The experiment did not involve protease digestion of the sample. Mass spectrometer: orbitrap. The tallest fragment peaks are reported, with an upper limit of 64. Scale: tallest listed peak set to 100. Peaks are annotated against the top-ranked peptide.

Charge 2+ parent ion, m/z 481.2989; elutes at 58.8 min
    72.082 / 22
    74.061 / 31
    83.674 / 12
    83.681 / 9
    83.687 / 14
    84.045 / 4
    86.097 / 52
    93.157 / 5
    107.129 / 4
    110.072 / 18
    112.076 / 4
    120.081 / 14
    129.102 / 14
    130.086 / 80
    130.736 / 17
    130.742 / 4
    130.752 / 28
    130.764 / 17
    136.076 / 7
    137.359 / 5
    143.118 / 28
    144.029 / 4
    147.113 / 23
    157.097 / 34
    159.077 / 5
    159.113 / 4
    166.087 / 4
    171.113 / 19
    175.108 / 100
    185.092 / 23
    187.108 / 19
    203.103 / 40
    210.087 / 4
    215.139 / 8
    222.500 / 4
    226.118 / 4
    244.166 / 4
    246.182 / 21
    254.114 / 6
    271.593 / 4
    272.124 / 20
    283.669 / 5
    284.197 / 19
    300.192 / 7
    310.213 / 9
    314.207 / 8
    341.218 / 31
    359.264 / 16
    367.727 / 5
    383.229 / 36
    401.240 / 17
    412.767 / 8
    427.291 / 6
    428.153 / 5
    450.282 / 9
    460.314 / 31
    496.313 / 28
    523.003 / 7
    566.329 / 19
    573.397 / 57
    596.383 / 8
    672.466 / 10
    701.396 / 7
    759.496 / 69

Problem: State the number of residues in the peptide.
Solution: The peptide has 9 residues.

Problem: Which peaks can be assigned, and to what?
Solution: 175.108 a2 | 130.086 y1-17 | 759.496 y7 | 573.397 y5 | 86.097 imm. L/I | 203.103 b2 | 74.061 a1 | 460.314 y4 | 147.113 y1 | 185.092 b2-18 | 72.082 imm. V | 246.182 y2 | 272.124 b3-18 | 187.108 internal SV | 401.240 internal TSVI | 359.264 y3 | 129.102 y1-18 | 672.466 y6 | 314.207 internal VIT | 215.139 internal IT | 300.192 internal SVI | 427.291 internal VITI | 159.113 internal SV-28

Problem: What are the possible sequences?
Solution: TTSVITIVK, probability 0.99

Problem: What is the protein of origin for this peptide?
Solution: Transcription factor MafK (MAFK, O60675), residues 133 to 141.